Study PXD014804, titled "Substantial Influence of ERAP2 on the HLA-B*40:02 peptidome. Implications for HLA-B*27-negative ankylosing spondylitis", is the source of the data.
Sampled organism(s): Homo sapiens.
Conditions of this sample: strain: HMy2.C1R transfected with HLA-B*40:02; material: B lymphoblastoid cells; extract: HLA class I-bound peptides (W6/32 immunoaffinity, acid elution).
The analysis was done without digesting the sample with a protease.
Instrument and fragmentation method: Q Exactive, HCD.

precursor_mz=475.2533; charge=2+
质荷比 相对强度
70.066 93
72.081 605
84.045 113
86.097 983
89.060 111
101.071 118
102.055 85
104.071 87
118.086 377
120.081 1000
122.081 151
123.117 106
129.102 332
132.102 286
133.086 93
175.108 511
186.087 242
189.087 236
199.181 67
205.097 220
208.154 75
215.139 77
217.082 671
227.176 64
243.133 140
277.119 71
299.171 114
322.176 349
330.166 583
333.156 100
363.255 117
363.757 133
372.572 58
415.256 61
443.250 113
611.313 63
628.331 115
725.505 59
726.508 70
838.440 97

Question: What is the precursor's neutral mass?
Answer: 948.492 Da [(m/z − 1.00728) × 2].

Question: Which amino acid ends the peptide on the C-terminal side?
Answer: Valine (V)

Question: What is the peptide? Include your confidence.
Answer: SELIGQFGV
Estimated confidence: 99%
Other contenders: none close

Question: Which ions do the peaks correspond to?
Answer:
mz,ion
72.081,imm V
84.045,imm E-H2O
86.097,imm L/I
101.071,imm Q
102.055,imm E
118.086,y1
120.081,imm F
175.108,y2
186.087,int GQ
189.087,a2
199.181,int LI-CO
205.097,int FG
215.139,int EL-CO
217.082,b2
227.176,int LI
243.133,int EL
299.171,int IGQ
322.176,y3
330.166,b3
333.156,int GQF
415.256,a4
443.250,b4
628.331,b6

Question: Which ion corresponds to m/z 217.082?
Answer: What appears at m/z 217.082 is b2, namely the first 2 residues (SE), charge 1+.

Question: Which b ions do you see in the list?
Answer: b2, b3, b4 and b6.

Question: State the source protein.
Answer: Endoplasmin (HSP90B1, P14625), residues 189 to 197.

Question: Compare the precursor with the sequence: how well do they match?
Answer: Error +0.4 ppm vs. calculated m/z 475.2531.